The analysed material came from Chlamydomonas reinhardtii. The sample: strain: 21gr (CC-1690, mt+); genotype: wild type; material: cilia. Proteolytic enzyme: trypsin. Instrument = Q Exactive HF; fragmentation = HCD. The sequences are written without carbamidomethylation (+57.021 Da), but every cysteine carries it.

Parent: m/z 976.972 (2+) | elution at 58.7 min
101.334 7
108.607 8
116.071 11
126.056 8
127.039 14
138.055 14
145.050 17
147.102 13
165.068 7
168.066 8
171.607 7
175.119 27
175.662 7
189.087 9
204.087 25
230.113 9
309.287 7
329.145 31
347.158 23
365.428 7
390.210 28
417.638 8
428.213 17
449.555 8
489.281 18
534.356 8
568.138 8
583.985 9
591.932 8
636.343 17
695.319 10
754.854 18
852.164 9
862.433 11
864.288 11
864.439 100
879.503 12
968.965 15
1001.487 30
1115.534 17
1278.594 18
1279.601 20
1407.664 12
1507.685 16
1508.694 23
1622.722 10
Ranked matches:
* STGTVTQYNHPMFVSQR: high
Monoisotopic mass: 1951.9210 Da
Cleavages seen: 11 of 16
Species: Chlamydomonas reinhardtii
Precursor neutral mass: 1951.929 Da
Specificity: one end was not made by the enzyme
Labelled peaks:
m/z 175.119: y1 +R
m/z 390.210: y3 +SQ
m/z 489.281: y4 +V
m/z 636.343: y5 +F
m/z 864.439: y7 +PM
m/z 1001.487: y8 +H
m/z 1115.534: y9 +N
m/z 1278.594: y10 +Y
m/z 1507.685: y12 +TQ
m/z 189.087: b2 +ST
m/z 347.158: b4 +GT
m/z 695.319: y11-NH3++
m/z 329.145: b4-H2O
m/z 428.213: b5-H2O
m/z 230.113: int. TQ
m/z 1279.601: y10 M+1
m/z 1508.694: y12 M+1